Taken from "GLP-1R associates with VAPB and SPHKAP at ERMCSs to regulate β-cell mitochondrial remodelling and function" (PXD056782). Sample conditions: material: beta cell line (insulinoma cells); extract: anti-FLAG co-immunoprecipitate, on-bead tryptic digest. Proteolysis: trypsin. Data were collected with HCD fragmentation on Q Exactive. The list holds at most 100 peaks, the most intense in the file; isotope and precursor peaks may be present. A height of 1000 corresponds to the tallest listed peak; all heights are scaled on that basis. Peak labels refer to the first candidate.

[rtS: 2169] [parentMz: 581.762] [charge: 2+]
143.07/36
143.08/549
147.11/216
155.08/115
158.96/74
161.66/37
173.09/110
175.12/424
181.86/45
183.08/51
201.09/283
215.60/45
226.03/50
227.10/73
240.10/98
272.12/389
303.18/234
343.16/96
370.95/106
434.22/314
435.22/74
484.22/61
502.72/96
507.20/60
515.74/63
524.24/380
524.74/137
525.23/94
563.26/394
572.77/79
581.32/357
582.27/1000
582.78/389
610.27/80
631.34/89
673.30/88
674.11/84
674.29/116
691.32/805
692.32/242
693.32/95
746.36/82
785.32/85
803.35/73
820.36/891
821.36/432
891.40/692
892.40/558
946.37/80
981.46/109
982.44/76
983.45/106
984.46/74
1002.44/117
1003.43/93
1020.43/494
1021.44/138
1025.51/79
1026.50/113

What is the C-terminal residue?
Arginine (R).

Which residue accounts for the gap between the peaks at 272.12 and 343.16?
The distance between the peaks is 71.04, which fits the residue mass of alanine (A), 71.04.

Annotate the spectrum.
175.12: y1; 303.18: y2; 434.22: y3; 563.26: y4; 691.32: y5; 820.36: y6; 891.40: y7; 1020.43: y8; 143.08: b2; 272.12: b3; 343.16: b4; 673.30: y5-H2O; 674.29: y5-NH3; 1002.44: y8-H2O; 1003.43: y8-NH3; 173.09: internal-AE-CO; 183.08: internal-AE-H2O; 201.09: internal-AE; 435.22: y3 M+1; 692.32: y5 M+1; 693.32: y5 M+2; 821.36: y6 M+1; 892.40: y7 M+1; 1021.44: y8 M+1

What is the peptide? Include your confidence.
AAEAEQEMQR [99%]

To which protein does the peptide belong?
Merlin (Nf2, Q63648), residues 398 to 407.

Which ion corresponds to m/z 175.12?
The signal at m/z 175.12 corresponds to y1, namely the last residue (R), charge 1+.